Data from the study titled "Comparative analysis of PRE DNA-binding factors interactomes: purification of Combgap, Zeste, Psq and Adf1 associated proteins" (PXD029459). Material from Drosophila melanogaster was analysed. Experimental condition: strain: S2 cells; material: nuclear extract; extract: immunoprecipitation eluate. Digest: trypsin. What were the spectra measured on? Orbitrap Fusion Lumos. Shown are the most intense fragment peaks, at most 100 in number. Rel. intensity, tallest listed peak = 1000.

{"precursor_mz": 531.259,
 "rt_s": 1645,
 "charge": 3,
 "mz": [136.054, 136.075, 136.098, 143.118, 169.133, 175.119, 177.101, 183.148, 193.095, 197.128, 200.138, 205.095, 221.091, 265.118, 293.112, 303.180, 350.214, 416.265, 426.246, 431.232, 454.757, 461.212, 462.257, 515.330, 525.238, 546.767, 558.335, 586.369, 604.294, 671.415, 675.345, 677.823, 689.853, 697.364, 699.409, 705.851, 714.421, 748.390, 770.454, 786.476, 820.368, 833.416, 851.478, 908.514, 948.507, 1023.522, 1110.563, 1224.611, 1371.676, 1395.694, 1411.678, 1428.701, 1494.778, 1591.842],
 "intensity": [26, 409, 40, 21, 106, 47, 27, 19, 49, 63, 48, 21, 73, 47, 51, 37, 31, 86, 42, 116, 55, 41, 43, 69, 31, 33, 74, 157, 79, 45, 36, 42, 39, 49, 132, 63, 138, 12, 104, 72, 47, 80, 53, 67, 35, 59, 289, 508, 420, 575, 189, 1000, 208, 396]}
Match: YGFNSDGHQAVLQR 99%
Modifications: none
Molecular formula: C69H102N22O22
Share of listed intensity explained: 60%
Bond coverage: 13 of 13
Source protein: Dihydroorotate dehydrogenase (quinone), mitochondrial (Dhod, P32748)
Protein's organism: Drosophila melanogaster
Observed mass: 1590.755 Da
Matched peaks:
| m/z | ion |
|---|---|
| 136.075 | imm(Y) |
| 175.119 | y1 |
| 177.101 | internal-GF-28 |
| 193.095 | a2 |
| 205.095 | internal-GF |
| 221.091 | b2 |
| 303.180 | y2 |
| 416.265 | y3 |
| 426.246 | y7^2 |
| 454.757 | y8^2 |
| 515.330 | y4 |
| 586.369 | y5 |
| 604.294 | y11-17^2 |
| 677.823 | y12-17^2 |
| 705.851 | y13-18^2 |
| 714.421 | y6 |
| 851.478 | y7 |
| 908.514 | y8 |
| 1023.522 | y9 |
| 1110.563 | y10 |
| 1224.611 | y11 |
| 1371.676 | y12 |
| 1411.678 | y13-17 |
| 1428.701 | y13 |